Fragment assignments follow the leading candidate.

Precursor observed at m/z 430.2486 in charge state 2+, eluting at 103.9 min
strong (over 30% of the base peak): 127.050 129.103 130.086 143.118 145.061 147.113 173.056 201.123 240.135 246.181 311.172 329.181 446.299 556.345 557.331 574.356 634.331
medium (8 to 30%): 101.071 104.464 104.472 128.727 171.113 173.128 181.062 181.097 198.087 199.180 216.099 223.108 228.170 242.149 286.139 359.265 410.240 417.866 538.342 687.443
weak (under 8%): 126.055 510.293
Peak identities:
101.071 Imm-Q
129.103 y1-H2O
130.086 y1-NH3
143.118 int. GL-CO
145.061 a2
147.113 y1
171.113 int. GL
173.056 b2
173.128 int. SI-CO
198.087 int. QS-H2O
201.123 int. SI
216.099 int. QS
228.170 y2-H2O
242.149 int. LQ
246.181 y2
286.139 b3
311.172 int. LQS-H2O
329.181 int. LQS
359.265 y3
446.299 y4
556.345 y5-H2O
557.331 y5-NH3
574.356 y5
687.443 y6
Candidates:
#1 DGLQSIVK: 0.99
PTMs: none
Formula: C37H66N10O13
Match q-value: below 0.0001
Protein match: sn-glycerol-3-phosphate-binding periplasmic protein UgpB (L490_2727, A0ABR4RK66)
Protein positions: 416-423
Protein's organism: Bordetella bronchiseptica
Measured neutral mass: 858.483 Da
Order not fixed by the main ion series: D1-G2

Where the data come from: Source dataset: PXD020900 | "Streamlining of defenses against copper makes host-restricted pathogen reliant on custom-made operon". Biological source: Bordetella bronchiseptica. The sample: material: cells; medium: Stainer-Scholte medium. The enzyme used for digestion was trypsin. For these measurements the instrument was Q Exactive.